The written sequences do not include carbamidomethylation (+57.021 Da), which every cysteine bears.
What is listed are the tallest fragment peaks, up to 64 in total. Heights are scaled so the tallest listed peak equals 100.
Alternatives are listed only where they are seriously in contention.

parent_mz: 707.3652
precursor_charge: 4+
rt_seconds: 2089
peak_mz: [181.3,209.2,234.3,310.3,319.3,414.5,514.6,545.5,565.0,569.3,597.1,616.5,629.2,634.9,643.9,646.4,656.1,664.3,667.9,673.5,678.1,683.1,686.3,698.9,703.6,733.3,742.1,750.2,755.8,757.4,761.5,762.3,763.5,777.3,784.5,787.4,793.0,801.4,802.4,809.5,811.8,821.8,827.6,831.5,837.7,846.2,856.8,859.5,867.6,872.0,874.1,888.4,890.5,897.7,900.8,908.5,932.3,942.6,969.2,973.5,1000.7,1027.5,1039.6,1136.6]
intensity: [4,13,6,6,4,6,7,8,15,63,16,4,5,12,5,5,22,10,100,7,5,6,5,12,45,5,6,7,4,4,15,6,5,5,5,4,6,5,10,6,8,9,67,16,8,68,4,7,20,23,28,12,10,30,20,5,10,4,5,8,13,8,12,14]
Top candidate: HAQLESSHHPRQPGKPPDPGQPTLSK
Posterior probability: 90%
Runners-up: none found
PTMs: none
Monoisotopic mass: 2825.4321 Da
Precursor error: -0.2 ppm
Backbone bonds with an ion: 10 of 25
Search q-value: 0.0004
Protein match: Protein piccolo isoform X3 (PCLO, A0ABM5GGW9)
Residues: 94-119
Organism: Pogona vitticeps
Order not fixed by the main ion series: H1-A2, Q3-H8, P10-K15, P19-G20, P22-L24, S25-K26
Fragment matches: 234.3 y2, 545.5 y5, 673.5 y6, 827.6 y8, 414.5 y8++, 942.6 y9, 1039.6 y10, 1136.6 y11, 569.3 y11++, 900.8 y17++, 969.2 y18++, 209.2 b2, 890.5 b8, 1027.5 b9, 846.2 b15++, 597.1 b16+++, 1000.7 b18++, 761.5 b21+++, 809.5 y8-H2O, 319.3 b3-H2O

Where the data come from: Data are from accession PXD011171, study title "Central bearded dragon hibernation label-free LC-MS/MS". This one is from Pogona vitticeps. Cleavage enzyme: trypsin. What were the spectra measured on? Orbitrap Fusion Lumos. Fragment m/z values are accurate only to about 0.5.